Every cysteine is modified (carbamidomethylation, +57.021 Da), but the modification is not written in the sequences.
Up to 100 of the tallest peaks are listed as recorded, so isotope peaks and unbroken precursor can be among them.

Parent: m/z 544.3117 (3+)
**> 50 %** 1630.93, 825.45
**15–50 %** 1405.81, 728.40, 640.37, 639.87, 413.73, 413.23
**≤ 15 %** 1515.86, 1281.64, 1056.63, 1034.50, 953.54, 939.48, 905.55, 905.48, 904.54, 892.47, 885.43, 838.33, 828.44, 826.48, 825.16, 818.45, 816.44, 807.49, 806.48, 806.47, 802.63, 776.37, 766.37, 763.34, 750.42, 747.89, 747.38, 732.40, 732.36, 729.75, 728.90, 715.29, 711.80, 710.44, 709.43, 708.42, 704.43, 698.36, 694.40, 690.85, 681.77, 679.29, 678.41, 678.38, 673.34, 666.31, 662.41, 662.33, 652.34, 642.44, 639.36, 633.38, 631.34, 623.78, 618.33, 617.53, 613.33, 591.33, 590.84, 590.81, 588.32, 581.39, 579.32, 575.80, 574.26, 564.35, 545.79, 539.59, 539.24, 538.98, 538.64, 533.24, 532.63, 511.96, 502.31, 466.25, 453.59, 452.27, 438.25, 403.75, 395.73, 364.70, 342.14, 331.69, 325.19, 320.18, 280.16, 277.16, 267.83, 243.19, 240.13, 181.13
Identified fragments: 1630.93 parent, 825.45 y(7), 728.40 y(6), 1405.81 y(12), 413.23 y(7)++, 1515.86 y(13)-H2O, 639.36 y(11)++, 538.98 parent-NH3+++ iso1, 403.75 b(7)++, 631.34 y(5), 511.96 y(13)+++, 694.40 y(12)-H2O++, 538.64 parent-NH3+++, 364.70 y(6)++, 953.54 y(8), 590.84 y(10)++, 579.32 b(5), 806.48 b(7), 678.38 b(6), 452.27 b(8)++, 613.33 y(5)-H2O
Call: PQKPQVKPPEDIVR, almost certain, 99%
PTMs: none
Bonds covered: 9 of 13
Source protein: Tight junction protein 1 (Tjp1, P39447)
Protein positions: 1328-1341
Termini: one end was not made by the enzyme
Order taken from the database: E10-R14

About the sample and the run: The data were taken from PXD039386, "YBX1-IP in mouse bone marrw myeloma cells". This one is from Mus musculus. The sample: material: bone marrow myeloma cells; treatment: immunoprecipitation with anti-YBX1 antibody; extract: YBX1 immunoprecipitate, in-gel trypsin digest. The proteins had been digested by trypsin. The peptide ions were fragmented by CID; the mass spectrometer was Q Exactive HF.